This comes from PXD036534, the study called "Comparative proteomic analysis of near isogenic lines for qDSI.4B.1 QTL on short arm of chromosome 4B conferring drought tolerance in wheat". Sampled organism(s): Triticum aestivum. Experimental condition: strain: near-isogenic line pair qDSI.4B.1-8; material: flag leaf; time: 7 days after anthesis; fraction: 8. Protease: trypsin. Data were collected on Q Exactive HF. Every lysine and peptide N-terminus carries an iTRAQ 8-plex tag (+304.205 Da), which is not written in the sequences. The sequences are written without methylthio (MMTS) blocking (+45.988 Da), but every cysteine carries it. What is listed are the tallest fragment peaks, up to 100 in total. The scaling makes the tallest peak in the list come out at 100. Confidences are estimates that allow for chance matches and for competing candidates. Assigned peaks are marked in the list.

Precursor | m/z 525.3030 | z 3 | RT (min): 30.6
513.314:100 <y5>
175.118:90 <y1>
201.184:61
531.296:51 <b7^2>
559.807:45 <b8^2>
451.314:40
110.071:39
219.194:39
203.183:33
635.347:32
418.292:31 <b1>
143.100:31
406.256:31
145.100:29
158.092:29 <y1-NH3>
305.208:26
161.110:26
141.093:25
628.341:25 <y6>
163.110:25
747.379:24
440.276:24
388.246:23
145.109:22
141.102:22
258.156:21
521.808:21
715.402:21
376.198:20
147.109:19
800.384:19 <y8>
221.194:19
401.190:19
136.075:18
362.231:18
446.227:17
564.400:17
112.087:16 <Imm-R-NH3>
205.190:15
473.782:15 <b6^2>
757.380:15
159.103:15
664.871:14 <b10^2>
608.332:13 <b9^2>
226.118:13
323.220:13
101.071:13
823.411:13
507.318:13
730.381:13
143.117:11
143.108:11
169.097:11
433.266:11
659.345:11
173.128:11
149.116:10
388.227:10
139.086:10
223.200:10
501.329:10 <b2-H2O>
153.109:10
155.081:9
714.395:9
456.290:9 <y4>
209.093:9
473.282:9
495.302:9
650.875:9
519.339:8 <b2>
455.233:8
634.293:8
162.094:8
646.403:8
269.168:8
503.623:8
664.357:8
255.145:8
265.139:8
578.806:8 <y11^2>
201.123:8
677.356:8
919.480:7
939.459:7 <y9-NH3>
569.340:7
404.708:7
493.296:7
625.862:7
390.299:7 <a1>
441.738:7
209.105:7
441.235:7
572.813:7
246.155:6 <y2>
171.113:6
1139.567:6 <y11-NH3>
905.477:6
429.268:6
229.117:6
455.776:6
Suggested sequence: ITVRGDDGPLAR, probability 0.99
Mods: only the fixed ones
Bonds covered: 9 of 11
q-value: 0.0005
Measured neutral mass: 1572.887 Da
Residues whose order the peaks leave open: V3-R4, G5-D6